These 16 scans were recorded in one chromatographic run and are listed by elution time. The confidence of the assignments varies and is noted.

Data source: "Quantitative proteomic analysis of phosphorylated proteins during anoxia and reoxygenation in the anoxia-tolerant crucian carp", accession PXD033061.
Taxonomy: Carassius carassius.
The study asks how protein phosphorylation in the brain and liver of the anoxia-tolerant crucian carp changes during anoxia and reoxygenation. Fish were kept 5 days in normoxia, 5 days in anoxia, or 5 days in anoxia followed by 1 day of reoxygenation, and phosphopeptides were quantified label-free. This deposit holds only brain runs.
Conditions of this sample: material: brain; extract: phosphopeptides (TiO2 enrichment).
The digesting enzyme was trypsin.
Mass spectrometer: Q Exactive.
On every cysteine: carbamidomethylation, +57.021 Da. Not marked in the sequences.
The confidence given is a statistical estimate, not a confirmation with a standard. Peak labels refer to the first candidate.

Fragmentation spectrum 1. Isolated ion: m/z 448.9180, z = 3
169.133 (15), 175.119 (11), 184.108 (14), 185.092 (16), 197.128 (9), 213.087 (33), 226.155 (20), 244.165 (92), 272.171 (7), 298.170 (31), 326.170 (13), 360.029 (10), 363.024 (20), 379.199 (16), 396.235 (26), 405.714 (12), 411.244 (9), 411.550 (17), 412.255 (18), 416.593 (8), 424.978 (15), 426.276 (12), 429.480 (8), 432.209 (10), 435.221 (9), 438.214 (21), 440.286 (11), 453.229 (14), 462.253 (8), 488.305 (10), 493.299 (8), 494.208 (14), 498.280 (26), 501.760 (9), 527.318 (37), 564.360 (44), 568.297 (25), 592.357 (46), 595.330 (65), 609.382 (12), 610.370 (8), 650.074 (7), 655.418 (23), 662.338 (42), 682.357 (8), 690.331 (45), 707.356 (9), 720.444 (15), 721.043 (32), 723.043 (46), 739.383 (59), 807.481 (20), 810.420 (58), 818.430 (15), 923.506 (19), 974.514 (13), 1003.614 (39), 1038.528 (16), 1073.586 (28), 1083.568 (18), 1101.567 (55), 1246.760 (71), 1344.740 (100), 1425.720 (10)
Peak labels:
y2 244.165
y4 440.286
y5 527.318
y6 655.418
y8²⁺ 426.276
b4 494.208
b6 690.331
b7 818.430
b8²⁺ 453.229
b9²⁺ 501.760
b10 1101.567
y2-H2O 226.155
b4-H3PO4 396.235
b6-H3PO4 592.357
b7-H3PO4 720.444
b8-H3PO4 807.481
b10-H3PO4 1003.614
b10-H2O 1083.568
a6 662.338
a10 1073.586
p 1344.740
int(PVKS) 412.255
Leading candidate: GLRS[+79.9663]PVKSPVPK (99%)
Matched intensity: 45%
Cleavages seen: 6 of 11
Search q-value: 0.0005
Precursor neutral mass: 1343.732 Da
Order not fixed by the main ion series: G1-S4, P5-V6, P11-K12

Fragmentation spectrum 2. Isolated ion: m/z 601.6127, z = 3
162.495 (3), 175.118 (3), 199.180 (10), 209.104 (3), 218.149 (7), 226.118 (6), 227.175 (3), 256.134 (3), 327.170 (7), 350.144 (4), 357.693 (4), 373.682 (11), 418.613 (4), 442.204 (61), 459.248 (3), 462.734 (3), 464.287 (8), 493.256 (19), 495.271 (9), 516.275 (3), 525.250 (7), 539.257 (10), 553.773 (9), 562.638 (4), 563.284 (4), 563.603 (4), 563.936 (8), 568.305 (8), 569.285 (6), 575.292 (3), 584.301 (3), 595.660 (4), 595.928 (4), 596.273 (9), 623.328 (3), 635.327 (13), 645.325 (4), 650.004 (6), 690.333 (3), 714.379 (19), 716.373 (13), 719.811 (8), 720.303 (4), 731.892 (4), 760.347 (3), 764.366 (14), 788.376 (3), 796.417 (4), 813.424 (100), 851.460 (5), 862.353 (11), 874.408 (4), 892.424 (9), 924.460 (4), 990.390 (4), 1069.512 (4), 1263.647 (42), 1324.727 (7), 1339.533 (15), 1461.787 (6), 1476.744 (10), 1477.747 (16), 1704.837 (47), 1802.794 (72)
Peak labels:
y2 218.149
y4 464.287
y6 716.373
y7 813.424
y11 1263.647
b7 862.353
b8 990.390
b11 1339.533
b12²⁺ 719.811
y8-NH3 924.460
y8-NH3²⁺ 462.734
y10-NH3²⁺ 575.292
y11-H2O²⁺ 623.328
b4-H3PO4 442.204
b5-H3PO4 539.257
b7-H3PO4 764.366
b8-H3PO4 892.424
p-NH3³⁺ 595.928
int(PQ) 226.118
int(PHD) 350.144
Leading candidate: RESS[+79.9663]PPQQPHDVFAK (85%); RES[+79.9663]SPPQQPHDVFAK (15%)
The doubt is over which residue is modified.
Matched intensity: 46%
Cleavages seen: 7 of 14
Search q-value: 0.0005
Precursor neutral mass: 1801.816 Da
Order not fixed by the main ion series: R1-S4, P5-Q7, H10-D11, A14-K15

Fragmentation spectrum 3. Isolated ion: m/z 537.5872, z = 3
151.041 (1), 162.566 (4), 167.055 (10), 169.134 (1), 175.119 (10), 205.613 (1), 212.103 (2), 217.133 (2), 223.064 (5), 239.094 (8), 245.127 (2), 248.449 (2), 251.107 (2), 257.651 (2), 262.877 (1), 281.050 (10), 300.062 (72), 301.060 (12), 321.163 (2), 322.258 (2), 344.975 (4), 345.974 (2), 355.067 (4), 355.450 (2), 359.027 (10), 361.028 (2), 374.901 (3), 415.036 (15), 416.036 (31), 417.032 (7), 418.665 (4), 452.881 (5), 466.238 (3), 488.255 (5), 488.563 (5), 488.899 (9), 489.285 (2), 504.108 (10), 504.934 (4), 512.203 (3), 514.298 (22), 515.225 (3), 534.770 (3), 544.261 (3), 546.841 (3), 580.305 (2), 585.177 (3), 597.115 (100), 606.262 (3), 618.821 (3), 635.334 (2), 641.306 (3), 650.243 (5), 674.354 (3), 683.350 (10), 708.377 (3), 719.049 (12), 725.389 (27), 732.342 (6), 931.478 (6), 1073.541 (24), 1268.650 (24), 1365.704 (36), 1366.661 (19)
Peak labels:
y1 175.119
y4 514.298
y4²⁺ 257.651
y6 725.389
y8²⁺ 515.225
y12²⁺ 732.342
y12³⁺ 488.563
b2 245.127
y8-H3PO4 931.478
y8-H3PO4²⁺ 466.238
y9-H3PO4²⁺ 534.770
y11-H3PO4 1268.650
y12-H3PO4 1365.704
y12-H3PO4²⁺ 683.350
a2 217.133
y12³⁺+i 488.899
Leading candidate: FPSLHHS[+79.9663]PNPIER (99%)
Matched intensity: 28%
Cleavages seen: 6 of 12
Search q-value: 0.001
Precursor neutral mass: 1609.740 Da
Order not fixed by the main ion series: S3-H5, H6-S7, P8-N9, P10-E12

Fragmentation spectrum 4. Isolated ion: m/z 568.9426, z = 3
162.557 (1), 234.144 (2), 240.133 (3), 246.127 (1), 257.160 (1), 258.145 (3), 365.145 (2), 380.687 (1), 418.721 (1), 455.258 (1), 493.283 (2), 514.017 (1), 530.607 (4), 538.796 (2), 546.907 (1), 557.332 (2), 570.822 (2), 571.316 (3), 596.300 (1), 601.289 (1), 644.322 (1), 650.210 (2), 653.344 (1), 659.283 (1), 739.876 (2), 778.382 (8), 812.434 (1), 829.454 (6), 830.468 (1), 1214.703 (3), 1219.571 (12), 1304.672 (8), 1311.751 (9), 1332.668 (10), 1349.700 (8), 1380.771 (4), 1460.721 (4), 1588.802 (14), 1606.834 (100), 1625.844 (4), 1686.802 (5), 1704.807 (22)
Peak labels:
y7 829.454
y8²⁺ 493.283
y9²⁺ 557.332
y10 1214.703
y11 1311.751
y12²⁺ 739.876
b11²⁺ 659.283
y2-H2O 257.160
y2-NH3 258.145
y7-NH3 812.434
y12-H3PO4 1380.771
b7-H3PO4 778.382
b11-H3PO4 1219.571
b12-H3PO4 1332.668
b13-H3PO4 1460.721
p 1704.807
Leading candidate: [-17.0265]-QDS[+79.9663]PTKRPALCIQK (99%)
Matched intensity: 34%
Cleavages seen: 7 of 13
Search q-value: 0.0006
Precursor neutral mass: 1703.806 Da
Order not fixed by the main ion series: Q1-D2, P8-C11, I12-K14

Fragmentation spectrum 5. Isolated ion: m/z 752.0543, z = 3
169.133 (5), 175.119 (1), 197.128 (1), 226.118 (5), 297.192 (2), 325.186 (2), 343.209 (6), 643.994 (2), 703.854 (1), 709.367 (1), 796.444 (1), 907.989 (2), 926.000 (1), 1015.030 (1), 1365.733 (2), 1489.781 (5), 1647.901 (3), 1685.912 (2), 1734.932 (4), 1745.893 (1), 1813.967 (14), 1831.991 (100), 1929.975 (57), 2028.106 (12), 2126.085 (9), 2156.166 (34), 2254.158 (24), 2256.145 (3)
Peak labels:
y1 175.119
y3 343.209
y17 1745.893
y19 1929.975
y20²⁺ 1015.030
y21 2126.085
y21³⁺ 709.367
b3 226.118
b4 325.186
y14-H3PO4 1365.733
y17-H3PO4 1647.901
y18-H3PO4 1734.932
y19-H3PO4 1831.991
y21-H3PO4 2028.106
b20-H3PO4 1813.967
a4 297.192
p 2254.158
int(PV-CO) 169.133
int(PV) 197.128
Leading candidate: GAPVPSGPKPFAARPTAAAS[+79.9663]PAR (80%); GAPVPSGPKPFAARPT[+79.9663]AAASPAR (5%)
The doubt is over which residue is modified.
Precursor neutral mass: 2253.141 Da

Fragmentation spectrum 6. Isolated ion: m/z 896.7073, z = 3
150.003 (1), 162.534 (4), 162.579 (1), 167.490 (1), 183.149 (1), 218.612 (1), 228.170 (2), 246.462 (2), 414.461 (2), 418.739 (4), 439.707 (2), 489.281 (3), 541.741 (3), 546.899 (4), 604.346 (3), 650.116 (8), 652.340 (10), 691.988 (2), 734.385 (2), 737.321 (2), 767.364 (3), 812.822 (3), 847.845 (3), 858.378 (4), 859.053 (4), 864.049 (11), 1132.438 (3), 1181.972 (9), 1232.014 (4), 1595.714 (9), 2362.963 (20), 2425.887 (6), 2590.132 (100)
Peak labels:
y4 489.281
y5 652.340
y6 767.364
y9²⁺ 541.741
b2 228.170
b5 604.346
y7-H2O²⁺ 439.707
y14-H3PO4²⁺ 812.822
y19-H3PO4²⁺ 1132.438
y20-H3PO4 2362.963
y20-H3PO4²⁺ 1181.972
p-H3PO4³⁺ 864.049
Leading candidate: KVVNYSQFNES[+79.9663]DDADEDYGREK (85%); KVVNYS[+79.9663]QFNESDDADEDYGREK (5%)
The doubt is over which residue is modified.
Matched intensity: 31%
Cleavages seen: 6 of 21
Precursor neutral mass: 2687.100 Da
Order not fixed by the main ion series: K1-V2, V3-Y5, S6-D13, A14-E16, G19-K22

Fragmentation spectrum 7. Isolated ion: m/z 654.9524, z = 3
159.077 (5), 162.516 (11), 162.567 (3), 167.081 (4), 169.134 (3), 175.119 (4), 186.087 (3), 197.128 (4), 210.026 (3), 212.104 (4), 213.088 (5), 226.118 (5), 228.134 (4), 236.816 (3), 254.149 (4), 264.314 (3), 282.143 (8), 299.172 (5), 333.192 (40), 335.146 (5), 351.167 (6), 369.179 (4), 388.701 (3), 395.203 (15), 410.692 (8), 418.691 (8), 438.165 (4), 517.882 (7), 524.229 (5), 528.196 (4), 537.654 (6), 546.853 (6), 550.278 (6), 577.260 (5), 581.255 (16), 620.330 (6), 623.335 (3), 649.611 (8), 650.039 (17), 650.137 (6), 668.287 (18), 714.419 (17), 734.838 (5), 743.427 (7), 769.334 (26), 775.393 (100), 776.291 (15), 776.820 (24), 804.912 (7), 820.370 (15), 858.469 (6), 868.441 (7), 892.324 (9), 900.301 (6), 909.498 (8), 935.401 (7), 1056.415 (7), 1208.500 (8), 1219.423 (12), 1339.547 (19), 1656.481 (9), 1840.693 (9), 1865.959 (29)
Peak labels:
y1 175.119
y4 524.229
y5 581.255
y6 668.287
y7 769.334
Leading candidate: GRSPTGSS[+79.9663]PSSLTSGMMSR (40%); GRS[+79.9663]PTGSSPSSLTSGMMSR (15%); GRSPTGSSPS[+79.9663]SLTSGMMSR (15%); GRSPTGS[+79.9663]SPSSLTSGMMSR (10%)
The doubt is over which residue is modified.
Precursor neutral mass: 1961.835 Da

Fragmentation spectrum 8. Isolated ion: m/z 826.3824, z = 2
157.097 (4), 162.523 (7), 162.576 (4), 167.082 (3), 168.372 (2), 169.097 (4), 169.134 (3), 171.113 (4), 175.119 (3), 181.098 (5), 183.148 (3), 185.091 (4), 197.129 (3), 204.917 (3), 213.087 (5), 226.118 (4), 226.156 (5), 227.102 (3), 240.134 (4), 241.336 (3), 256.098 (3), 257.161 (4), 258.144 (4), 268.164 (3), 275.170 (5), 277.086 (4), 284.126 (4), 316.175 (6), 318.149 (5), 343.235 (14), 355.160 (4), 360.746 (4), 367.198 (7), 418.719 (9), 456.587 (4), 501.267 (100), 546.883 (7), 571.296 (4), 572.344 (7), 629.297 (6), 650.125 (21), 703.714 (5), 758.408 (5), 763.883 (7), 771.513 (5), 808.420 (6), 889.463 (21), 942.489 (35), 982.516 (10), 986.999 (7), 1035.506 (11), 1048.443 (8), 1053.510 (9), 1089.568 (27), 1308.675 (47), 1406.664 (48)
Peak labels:
y2 275.170
y4 501.267
y7 758.408
y9 942.489
y13 1406.664
y2-H2O 257.161
y2-NH3 258.144
y13-H3PO4 1308.675
b12-H3PO4 1053.510
int(SP-CO) 157.097
int(SP-H2O) 167.082
int(VP-CO) 169.134
int(AV) 171.113
int(SP) 185.091
int(VP) 197.129
int(PE) 227.102
int(AVP) 268.164
int(PEQ) 355.160
Leading candidate: SGTPS[+79.9663]LSPSSAVPEQK (45%); SGTPSLS[+79.9663]PSSAVPEQK (45%)
The doubt is over which residue is modified.
Precursor neutral mass: 1650.750 Da

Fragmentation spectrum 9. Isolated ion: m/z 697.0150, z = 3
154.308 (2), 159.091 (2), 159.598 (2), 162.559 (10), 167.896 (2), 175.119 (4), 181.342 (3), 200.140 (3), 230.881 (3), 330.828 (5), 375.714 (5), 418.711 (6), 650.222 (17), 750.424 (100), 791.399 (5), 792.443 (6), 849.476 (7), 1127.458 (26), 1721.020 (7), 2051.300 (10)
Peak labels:
y1 175.119
y6 750.424
y6²⁺ 375.714
b11 1127.458
Leading candidate: KGSLESESS[+79.9663]AAIVPHELVR (15%); KGSLESES[+79.9663]SAAIVPHELVR (15%); KGSLES[+79.9663]ESSAAIVPHELVR (15%); KGS[+79.9663]LESESSAAIVPHELVR (10%)
The doubt is over which residue is modified.
Precursor neutral mass: 2088.023 Da

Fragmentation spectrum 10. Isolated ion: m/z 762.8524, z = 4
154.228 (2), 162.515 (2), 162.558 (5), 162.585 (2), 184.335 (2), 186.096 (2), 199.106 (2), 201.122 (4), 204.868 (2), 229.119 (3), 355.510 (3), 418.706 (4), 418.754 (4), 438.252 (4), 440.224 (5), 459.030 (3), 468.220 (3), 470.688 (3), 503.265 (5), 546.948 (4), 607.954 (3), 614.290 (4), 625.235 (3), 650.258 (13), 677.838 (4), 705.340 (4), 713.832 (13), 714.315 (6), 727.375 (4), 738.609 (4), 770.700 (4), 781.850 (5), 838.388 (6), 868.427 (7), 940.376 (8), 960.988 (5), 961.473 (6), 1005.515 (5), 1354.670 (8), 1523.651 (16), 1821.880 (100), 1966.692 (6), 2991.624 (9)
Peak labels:
y8 1005.515
y8²⁺ 503.265
y11 1354.670
y11²⁺ 677.838
y16 1821.880
y16³⁺ 607.954
y17²⁺ 960.988
b5 625.235
b8 940.376
b8²⁺ 470.688
b20³⁺ 714.315
b4-H3PO4 440.224
b6-H3PO4 614.290
b7-H3PO4 727.375
int(SL) 201.122
int(LD) 229.119
Leading candidate: RDS[+79.9663]VSSLDSTVSSGVHPDHPEQYEVIK (75%); RDSVS[+79.9663]SLDSTVSSGVHPDHPEQYEVIK (10%)
The doubt is over which residue is modified.
Precursor neutral mass: 3047.380 Da

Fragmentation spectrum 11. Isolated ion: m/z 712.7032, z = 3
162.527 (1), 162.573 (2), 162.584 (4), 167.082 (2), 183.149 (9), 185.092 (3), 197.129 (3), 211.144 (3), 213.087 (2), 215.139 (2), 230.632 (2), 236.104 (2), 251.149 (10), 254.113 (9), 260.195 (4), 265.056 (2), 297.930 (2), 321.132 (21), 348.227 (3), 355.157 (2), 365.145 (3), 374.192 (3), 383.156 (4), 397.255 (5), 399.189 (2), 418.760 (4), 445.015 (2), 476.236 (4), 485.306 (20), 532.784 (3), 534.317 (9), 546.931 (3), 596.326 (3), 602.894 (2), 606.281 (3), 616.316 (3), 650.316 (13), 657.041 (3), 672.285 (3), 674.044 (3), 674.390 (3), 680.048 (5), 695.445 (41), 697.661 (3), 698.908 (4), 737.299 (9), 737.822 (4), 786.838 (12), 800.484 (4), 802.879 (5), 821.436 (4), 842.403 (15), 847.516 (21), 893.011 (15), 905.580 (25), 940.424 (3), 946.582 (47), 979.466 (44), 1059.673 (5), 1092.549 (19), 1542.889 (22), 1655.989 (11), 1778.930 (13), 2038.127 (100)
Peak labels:
y2 260.195
y3 397.255
y4 534.317
y7 847.516
y8 946.582
y9 1059.673
y13 1542.889
y14 1655.989
y15²⁺ 893.011
y17³⁺ 657.041
b2 265.056
b2-H3PO4 167.082
b3-H3PO4 254.113
b4-H3PO4 383.156
b8-H3PO4 842.403
b9-H3PO4 979.466
b10-H3PO4 1092.549
b15-H3PO4²⁺ 821.436
b16-H3PO4 1778.930
p-H3PO4³⁺ 680.048
int(PS) 185.092
int(TI-H2O) 197.129
int(TI) 215.139
int(HI) 251.149
int(VHH) 374.192
Leading candidate: S[+79.9663]PSELFAQHIVTIVHHIK (90%); SPS[+79.9663]ELFAQHIVTIVHHIK (5%)
The doubt is over which residue is modified.
Matched intensity: 45%
Cleavages seen: 11 of 17
Precursor neutral mass: 2135.088 Da
Order not fixed by the main ion series: F6-H9, T12-V14, I17-K18

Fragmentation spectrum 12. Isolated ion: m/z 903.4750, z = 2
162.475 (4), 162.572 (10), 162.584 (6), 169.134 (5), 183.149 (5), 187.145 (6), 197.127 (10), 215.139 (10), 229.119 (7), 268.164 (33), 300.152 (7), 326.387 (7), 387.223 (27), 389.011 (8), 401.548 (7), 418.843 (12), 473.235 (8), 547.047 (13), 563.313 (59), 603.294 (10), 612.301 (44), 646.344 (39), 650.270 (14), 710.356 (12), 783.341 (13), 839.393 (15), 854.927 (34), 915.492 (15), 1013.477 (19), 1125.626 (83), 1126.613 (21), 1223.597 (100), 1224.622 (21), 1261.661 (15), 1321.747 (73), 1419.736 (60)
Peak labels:
y6 646.344
y9 1013.477
y11 1223.597
y11²⁺ 612.301
y13 1419.736
y13²⁺ 710.356
b4 387.223
y9-H3PO4 915.492
y11-H3PO4 1125.626
y11-H3PO4²⁺ 563.313
y11-H2O²⁺ 603.294
y13-H3PO4 1321.747
b3-H2O 268.164
int(PV-CO) 169.134
int(TL-CO) 187.145
int(PV) 197.127
int(TL) 215.139
Leading candidate: ATLTPVPITVS[+79.9663]PTATTR (85%)
Matched intensity: 73%
Cleavages seen: 4 of 16
Precursor neutral mass: 1804.935 Da
Order not fixed by the main ion series: A1-T4, P5-V6, P7-I8, T9-S11, P12-R17

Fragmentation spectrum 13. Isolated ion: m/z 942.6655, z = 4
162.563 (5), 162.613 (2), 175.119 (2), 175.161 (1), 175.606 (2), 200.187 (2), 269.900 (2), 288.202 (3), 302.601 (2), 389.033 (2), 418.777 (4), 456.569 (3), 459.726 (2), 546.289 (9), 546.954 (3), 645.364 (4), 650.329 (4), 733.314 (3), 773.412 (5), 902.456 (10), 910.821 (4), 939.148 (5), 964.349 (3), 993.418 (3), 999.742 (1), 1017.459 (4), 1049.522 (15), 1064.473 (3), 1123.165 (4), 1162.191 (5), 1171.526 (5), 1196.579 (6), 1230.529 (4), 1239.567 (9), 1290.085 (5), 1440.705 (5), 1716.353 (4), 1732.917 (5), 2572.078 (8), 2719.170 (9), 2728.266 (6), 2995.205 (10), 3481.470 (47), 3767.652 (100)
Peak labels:
y1 175.119
y2 288.202
y4 546.289
y5 645.364
y6 773.412
y7 902.456
y8 1049.522
y9 1196.579
y19²⁺ 1239.567
y28 3481.470
b22 2572.078
b23 2719.170
b25 2995.205
p 3767.652
Leading candidate: SAKDSDDDEEVVHVDRDHFMDEFFEQVEEIR (90%)
Matched intensity: 70%
Cleavages seen: 10 of 30
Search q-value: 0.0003
Precursor neutral mass: 3766.633 Da
Order not fixed by the main ion series: S1-K3, D4-V12, H13-E22

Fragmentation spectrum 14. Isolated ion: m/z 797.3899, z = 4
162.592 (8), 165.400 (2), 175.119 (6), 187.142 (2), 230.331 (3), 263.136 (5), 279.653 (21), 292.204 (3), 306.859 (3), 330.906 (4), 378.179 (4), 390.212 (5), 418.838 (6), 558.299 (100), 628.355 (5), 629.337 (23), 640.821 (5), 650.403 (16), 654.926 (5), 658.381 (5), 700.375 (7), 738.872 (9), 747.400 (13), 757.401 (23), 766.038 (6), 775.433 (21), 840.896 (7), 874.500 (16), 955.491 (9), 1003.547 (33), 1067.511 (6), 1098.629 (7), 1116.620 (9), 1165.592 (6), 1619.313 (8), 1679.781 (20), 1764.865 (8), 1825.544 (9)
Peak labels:
y1 175.119
y4 390.212
y6 558.299
y6²⁺ 279.653
y7 629.337
y8 700.375
y9 757.401
y11 955.491
y17²⁺ 840.896
b7 775.433
b8 874.500
b9 1003.547
b10 1116.620
b15 1764.865
b10-H2O 1098.629
Leading candidate: ASKFDLLVELFQDEEKATS[+79.9663]PTGAAPATGGR (80%); ASKFDLLVELFQDEEKAT[+79.9663]SPTGAAPATGGR (10%)
The doubt is over which residue is modified.
Precursor neutral mass: 3185.530 Da

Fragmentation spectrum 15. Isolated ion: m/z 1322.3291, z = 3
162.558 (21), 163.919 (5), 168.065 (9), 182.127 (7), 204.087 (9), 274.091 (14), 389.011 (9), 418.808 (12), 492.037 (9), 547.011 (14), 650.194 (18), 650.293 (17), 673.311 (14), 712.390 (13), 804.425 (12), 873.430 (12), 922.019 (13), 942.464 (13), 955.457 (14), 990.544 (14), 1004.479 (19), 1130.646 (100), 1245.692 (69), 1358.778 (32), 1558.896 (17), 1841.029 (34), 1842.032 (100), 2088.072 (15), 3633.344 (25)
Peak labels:
y10 1130.646
y11 1245.692
y12 1358.778
y14 1558.896
y17 1842.032
b6 673.311
b8 873.430
y7-NH3 804.425
b9-H3PO4 942.464
Leading candidate: KQDSDVSLS[+79.9663]PSDQSAVNVSVPSVSLLDPIVQQFAVTK (45%); KQDSDVSLSPSDQSAVNVS[+79.9663]VPSVSLLDPIVQQFAVTK (5%); KQDSDVSLSPSDQS[+79.9663]AVNVSVPSVSLLDPIVQQFAVTK (5%)
The doubt is over which residue is modified.
Precursor neutral mass: 3963.965 Da

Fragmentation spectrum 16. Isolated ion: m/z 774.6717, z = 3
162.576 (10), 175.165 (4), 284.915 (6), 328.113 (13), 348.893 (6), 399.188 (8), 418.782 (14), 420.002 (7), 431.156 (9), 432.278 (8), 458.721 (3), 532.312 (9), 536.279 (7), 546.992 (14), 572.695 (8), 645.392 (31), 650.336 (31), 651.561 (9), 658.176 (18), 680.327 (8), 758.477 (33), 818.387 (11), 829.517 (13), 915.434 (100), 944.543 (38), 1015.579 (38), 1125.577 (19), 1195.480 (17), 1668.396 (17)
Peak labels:
y7 818.387
y8 915.434
y10 1125.577
b5 658.176
int(PDD) 328.113
Leading candidate: [-17.0265]-QSSY[+79.9663]EIPDDVPLPPGWEMAK (20%); [-17.0265]-QSS[+79.9663]YEIPDDVPLPPGWEMAK (20%); [-17.0265]-QS[+79.9663]SYEIPDDVPLPPGWEMAK (20%)
The doubt is over which residue is modified.
Precursor neutral mass: 2320.993 Da